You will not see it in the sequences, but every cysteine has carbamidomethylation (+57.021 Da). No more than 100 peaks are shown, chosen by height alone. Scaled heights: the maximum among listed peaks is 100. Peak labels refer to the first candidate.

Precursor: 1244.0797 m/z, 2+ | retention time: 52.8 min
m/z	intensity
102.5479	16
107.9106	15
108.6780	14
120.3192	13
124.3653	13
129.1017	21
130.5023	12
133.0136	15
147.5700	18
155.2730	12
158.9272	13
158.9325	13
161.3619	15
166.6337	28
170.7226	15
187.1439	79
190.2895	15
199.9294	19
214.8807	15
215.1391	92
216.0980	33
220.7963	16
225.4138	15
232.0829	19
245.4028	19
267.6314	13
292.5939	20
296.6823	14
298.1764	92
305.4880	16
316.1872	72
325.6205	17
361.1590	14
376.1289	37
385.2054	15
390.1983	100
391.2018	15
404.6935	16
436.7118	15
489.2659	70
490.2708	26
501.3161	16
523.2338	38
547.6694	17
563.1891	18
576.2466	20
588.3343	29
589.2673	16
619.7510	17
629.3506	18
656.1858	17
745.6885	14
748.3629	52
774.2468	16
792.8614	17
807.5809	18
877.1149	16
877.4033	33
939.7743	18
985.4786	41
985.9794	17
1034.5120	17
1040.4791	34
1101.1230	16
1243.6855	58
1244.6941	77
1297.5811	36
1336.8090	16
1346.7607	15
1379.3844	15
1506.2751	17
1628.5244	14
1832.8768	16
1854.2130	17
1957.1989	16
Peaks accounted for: 390.1983 -> y4 | 489.2659 -> y5 | 588.3343 -> y6 | 748.3629 -> y7 | 877.4033 -> y8 | 1040.4791 -> y9 | 1297.5811 -> y12 | 215.1391 -> b2 | 316.1872 -> b3 | 129.1017 -> y1-18 | 298.1764 -> b3-18 | 187.1439 -> a2 | 376.1289 -> int. SQC | 391.2018 -> y4+i | 490.2708 -> y5+i
Ranked matches: {"TLTISQCSLADDAAYQ(deam)CVVGGEK": "good, 90%"}
PTMs: deamidation on Q16
Elemental formula: C103H167N27O40S2
Matched intensity: 41%
Residues whose order the peaks leave open: T1-L2, I4-D11, D12-A14, G20-K23

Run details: Sample: Homo sapiens. The sample: clinical group: histologically normal; time: adult; material: heart; extract: basic reversed-phase peptide fractionation; method: basic reversed-phase fractionation, LTQ Orbitrap Velos; fraction: 06. Digestion: trypsin. Which fragmentation method? HCD.